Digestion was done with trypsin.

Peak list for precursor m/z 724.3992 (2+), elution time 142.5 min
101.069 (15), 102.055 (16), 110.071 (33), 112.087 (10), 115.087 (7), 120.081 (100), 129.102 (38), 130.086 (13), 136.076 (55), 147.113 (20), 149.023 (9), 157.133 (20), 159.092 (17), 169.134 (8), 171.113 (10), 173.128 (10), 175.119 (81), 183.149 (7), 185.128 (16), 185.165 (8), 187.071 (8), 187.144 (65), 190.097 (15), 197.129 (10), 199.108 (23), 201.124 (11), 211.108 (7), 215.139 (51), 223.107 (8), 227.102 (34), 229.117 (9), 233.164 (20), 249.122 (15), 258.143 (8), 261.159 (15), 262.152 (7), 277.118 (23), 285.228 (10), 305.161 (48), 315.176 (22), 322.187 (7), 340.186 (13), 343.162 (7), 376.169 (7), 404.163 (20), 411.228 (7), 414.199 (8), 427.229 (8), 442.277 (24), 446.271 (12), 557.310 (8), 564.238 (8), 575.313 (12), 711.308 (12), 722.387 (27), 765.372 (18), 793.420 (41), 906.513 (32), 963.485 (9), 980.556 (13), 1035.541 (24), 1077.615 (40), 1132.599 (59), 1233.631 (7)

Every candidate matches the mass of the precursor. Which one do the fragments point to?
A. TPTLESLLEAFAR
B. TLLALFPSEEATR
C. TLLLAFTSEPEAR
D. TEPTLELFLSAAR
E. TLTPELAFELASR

Final answer: E, TLTPELAFELASR. The b and y ions that match come to 4 for A, 3 for B, 3 for C, 2 for D and 11 for E.

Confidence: 0.90
Peak identities: 175.119 y(1) | 262.152 y(2) | 446.271 y(4) | 575.313 y(5) | 722.387 y(6) | 793.420 y(7) | 906.513 y(8) | 1035.541 y(9) | 1132.599 y(10) | 1233.631 y(11) | 215.139 b(2) | 315.176 y(3)-H2O | 557.310 y(5)-H2O | 197.129 b(2)-H2O | 187.144 a(2) | 157.133 int(LA-CO) | 171.113 int(TP-CO) | 185.128 int(LA) | 199.108 int(TP) | 227.102 int(PE) | 249.122 int(FE-CO) | 277.118 int(FE) | 340.186 int(PEL) | 102.055 immonium E | 112.087 immonium R-NH3 | 120.081 immonium F